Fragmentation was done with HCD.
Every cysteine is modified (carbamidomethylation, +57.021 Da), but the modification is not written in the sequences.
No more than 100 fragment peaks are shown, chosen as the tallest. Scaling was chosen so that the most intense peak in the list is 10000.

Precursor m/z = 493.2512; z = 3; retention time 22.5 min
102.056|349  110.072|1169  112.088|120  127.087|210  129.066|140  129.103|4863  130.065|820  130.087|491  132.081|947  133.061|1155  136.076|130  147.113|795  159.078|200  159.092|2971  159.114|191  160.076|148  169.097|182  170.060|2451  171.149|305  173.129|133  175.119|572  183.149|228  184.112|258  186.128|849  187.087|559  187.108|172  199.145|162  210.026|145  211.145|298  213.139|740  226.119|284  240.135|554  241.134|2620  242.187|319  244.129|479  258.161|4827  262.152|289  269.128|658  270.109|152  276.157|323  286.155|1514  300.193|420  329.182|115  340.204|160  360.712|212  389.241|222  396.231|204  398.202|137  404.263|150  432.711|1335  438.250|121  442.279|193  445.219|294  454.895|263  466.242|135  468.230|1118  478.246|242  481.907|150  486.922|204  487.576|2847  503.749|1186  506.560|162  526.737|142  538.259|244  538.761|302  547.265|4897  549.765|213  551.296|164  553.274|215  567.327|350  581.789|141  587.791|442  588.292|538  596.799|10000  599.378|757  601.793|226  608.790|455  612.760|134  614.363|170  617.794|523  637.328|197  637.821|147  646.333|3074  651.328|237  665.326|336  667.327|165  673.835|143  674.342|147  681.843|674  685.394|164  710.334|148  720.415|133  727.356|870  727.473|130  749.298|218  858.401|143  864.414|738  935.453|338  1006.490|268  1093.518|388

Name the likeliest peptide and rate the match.
WVVSAAHCYKTR
Chance of being right: 99%
Lower-ranked matches: -

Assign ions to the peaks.
175.12 (y(1)+), 404.26 (y(3)+), 567.33 (y(4)+), 727.36 (y(5)+), 864.41 (y(6)+), 432.71 (y(6)++), 935.45 (y(7)+), 468.23 (y(7)++), 1006.49 (y(8)+), 503.75 (y(8)++), 1093.52 (y(9)+), 547.27 (y(9)++), 596.80 (y(10)++), 398.20 (y(10)+++), 646.33 (y(11)++), 286.16 (b(2)+), 601.79 (b(10)++), 710.33 (y(5)-NH3+), 538.26 (y(9)-H2O++), 587.79 (y(10)-H2O++), 637.33 (y(11)-H2O++), 637.82 (y(11)-NH3++), 258.16 (a(2)+), 487.58 (precursor-NH3+++), 159.08 (SA internal), 159.11 (VS-CO internal), 169.10 (VS-H2O internal), 171.15 (VV-CO internal), 187.11 (VS internal), 199.15 (VV internal), 329.18 (VSAA internal), 110.07 (H immonium), 112.09 (R-NH3 immonium), 136.08 (Y immonium), 159.09 (W immonium), 538.76 (y(9)-H2O++ M+1), 588.29 (y(10)-H2O++ M+1)